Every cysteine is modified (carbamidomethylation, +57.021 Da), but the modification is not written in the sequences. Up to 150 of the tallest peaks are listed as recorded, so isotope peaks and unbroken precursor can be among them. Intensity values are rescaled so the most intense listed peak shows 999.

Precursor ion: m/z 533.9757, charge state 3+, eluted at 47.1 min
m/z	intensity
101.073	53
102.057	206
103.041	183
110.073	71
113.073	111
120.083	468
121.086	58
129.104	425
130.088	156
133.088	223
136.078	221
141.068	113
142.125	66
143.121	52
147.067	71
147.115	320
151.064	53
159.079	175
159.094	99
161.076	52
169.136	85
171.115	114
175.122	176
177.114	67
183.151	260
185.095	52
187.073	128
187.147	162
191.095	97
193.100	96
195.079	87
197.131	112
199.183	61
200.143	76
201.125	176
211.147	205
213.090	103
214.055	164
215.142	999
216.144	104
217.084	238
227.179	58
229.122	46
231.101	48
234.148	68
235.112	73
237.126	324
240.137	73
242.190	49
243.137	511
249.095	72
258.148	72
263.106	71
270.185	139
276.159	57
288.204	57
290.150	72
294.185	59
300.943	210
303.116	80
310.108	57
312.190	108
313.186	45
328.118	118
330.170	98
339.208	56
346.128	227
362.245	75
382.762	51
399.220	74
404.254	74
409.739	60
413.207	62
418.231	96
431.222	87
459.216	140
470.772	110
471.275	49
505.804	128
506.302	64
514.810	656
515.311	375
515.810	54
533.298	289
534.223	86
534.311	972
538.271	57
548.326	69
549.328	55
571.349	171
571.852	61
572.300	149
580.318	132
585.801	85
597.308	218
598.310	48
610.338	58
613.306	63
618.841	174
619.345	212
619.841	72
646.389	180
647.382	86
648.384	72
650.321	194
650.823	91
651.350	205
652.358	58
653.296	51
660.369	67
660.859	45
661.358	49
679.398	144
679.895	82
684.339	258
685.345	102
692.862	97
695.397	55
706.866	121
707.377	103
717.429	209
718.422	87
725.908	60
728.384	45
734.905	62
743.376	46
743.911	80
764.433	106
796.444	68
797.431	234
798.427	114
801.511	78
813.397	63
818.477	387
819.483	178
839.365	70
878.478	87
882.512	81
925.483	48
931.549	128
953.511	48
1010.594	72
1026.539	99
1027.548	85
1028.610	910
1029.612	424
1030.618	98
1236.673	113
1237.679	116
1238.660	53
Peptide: IETDIPLTAIEKEK
Match probability: 99%
Elemental formula: C71H122N16O25
Precursor error: +17.8 ppm
Matched intensity: 41%
Backbone bonds with an ion: 11 of 13
Peak identities:
* 147.12 = y1
* 276.16 = y2
* 404.25 = y3
* 646.39 = y5
* 717.43 = y6
* 818.48 = y7
* 409.74 = y7++
* 931.55 = y8
* 1028.61 = y9
* 514.81 = y9++
* 571.35 = y10++
* 679.40 = y12++
* 743.91 = y13++
* 243.14 = b2
* 459.22 = b4
* 572.30 = b5
* 129.10 = y1-H2O
* 130.09 = y1-NH3
* 258.15 = y2-H2O
* 1010.59 = y9-H2O
* 505.80 = y9-H2O++
* 734.91 = y13-H2O++
* 651.35 = b6-H2O
* 764.43 = b7-H2O
* 215.14 = a2
* 431.22 = a4
* 328.12 = int. ETD-H2O
* 330.17 = int. TDI
* 346.13 = int. ETD
* 102.06 = imm(E)
* 216.14 = a2 M+1
* 506.30 = y9-H2O++ M+1
* 515.31 = y9++ M+1
* 515.81 = y9++ M+2
* 571.85 = y10++ M+1
* 652.36 = b6-H2O M+1
* 679.90 = y12++ M+1
* 819.48 = y7 M+1
* 1029.61 = y9 M+1
* 1030.62 = y9 M+2

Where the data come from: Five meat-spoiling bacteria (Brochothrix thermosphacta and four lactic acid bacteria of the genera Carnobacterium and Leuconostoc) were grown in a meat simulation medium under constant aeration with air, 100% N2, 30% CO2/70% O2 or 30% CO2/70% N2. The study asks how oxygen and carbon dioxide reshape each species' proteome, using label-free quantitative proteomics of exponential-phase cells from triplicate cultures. Digestion of the proteins employed trypsin. Setup: Q Exactive HF-X, HCD.